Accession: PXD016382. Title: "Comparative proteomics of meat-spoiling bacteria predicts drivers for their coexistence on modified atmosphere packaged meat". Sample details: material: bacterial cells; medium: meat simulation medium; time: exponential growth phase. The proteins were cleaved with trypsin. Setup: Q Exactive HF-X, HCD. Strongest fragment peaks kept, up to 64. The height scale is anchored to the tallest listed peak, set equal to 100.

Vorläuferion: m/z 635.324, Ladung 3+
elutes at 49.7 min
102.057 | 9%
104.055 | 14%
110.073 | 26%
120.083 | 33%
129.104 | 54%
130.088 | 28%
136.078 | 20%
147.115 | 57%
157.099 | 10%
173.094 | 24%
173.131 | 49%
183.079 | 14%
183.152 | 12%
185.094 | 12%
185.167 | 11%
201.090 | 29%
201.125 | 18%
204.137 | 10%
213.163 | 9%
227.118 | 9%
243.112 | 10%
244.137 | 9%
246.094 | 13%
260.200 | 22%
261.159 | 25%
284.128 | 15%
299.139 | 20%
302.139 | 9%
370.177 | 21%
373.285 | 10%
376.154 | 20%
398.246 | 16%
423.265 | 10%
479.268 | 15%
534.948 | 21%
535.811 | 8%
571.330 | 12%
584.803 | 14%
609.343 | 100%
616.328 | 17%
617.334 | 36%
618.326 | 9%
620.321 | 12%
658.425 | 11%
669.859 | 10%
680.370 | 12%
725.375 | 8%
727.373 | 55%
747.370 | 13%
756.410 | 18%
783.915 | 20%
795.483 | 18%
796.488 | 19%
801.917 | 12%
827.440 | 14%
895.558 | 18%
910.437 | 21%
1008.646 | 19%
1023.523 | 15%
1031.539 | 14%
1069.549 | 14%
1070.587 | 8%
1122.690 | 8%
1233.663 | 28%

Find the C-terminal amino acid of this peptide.
Lysine, K.

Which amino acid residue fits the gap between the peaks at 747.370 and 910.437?
A gap of 163.067 fits tyrosine (Y), residue mass 163.063.

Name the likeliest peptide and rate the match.
EATPSNAPILYMHGAFGK
Estimated confidence: confident

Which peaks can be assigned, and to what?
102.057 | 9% a1
104.055 | 14% immonium M
110.073 | 26% immonium H
120.083 | 33% immonium F
129.104 | 54% y1-H2O
130.088 | 28% y1-NH3
136.078 | 20% immonium Y
147.115 | 57% y1
157.099 | 10% ?
173.094 | 24% a2
173.131 | 49% ?
183.079 | 14% b2-H2O
183.152 | 12% ?
185.094 | 12% ?
185.167 | 11% ?
201.090 | 29% b2
201.125 | 18% ?
204.137 | 10% y2
213.163 | 9% ?
227.118 | 9% ?
243.112 | 10% ?
244.137 | 9% ?
246.094 | 13% ?
260.200 | 22% ?
261.159 | 25% ?
284.128 | 15% b3-H2O
299.139 | 20% PSN internal
302.139 | 9% b3
370.177 | 21% PSNA internal
373.285 | 10% ?
376.154 | 20% ?
398.246 | 16% ?
423.265 | 10% ?
479.268 | 15% y5
534.948 | 21% y15^3
535.811 | 8% ?
571.330 | 12% ?
584.803 | 14% ?
609.343 | 100% ?
616.328 | 17% y6
617.334 | 36% y11^2
618.326 | 9% ?
620.321 | 12% ?
658.425 | 11% ?
669.859 | 10% ?
680.370 | 12% ?
725.375 | 8% ?
727.373 | 55% ?
747.370 | 13% y7
756.410 | 18% ?
783.915 | 20% ?
795.483 | 18% ?
796.488 | 19% ?
801.917 | 12% y15^2
827.440 | 14% ?
895.558 | 18% ?
910.437 | 21% y8
1008.646 | 19% ?
1023.523 | 15% y9
1031.539 | 14% ?
1069.549 | 14% ?
1070.587 | 8% ?
1122.690 | 8% ?
1233.663 | 28% y11